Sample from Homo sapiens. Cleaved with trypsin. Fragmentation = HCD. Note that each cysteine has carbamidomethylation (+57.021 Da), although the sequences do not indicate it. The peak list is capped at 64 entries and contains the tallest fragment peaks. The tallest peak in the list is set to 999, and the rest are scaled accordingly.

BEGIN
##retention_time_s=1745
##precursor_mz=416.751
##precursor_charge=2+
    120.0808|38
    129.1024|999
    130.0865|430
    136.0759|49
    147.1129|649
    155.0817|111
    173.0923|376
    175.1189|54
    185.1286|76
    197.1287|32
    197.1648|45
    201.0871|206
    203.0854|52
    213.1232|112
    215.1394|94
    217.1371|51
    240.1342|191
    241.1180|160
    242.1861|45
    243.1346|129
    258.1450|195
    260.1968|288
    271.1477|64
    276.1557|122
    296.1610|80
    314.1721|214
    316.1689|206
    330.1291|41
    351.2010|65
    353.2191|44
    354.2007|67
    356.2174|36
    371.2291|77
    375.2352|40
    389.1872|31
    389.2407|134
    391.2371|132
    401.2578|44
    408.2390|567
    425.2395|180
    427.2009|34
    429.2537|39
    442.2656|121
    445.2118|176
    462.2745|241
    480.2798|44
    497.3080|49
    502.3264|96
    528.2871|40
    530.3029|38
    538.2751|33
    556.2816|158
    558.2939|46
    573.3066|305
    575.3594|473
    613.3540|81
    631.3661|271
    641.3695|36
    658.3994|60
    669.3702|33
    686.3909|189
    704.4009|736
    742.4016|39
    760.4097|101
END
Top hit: KEIAMIK
Chance of being right: 98%
PTMs: none | Calculated monoisotopic mass: 831.4888 Da | Matched intensity: 75% | Bonds covered: 6 of 6 | Observed mass: 831.487 Da
What each peak is:
129.1024  y1-H2O
704.4009  y6
147.1129  y1
408.2390  parent-NH3(2+)
575.3594  y5
130.0865  y1-NH3
573.3066  b5
260.1968  y2
462.2745  y4
314.1721  int EIA
316.1689  int IAM
258.1450  b2
240.1342  b2-H2O
686.3909  b6
425.2395  b4-NH3
445.2118  int EIAM
241.1180  b2-NH3
556.2816  b5-NH3
391.2371  y3
243.1346  int EI
442.2656  b4
213.1232  b4-NH3(2+)
215.1394  int EI-CO
296.1610  int EIA-H2O
371.2291  b3
185.1286  int IA
354.2007  b3-NH3
658.3994  a6
203.0854  int AM
242.1861  y2-H2O
353.2191  b3-H2O
429.2537  int IAMI
669.3702  b6-NH3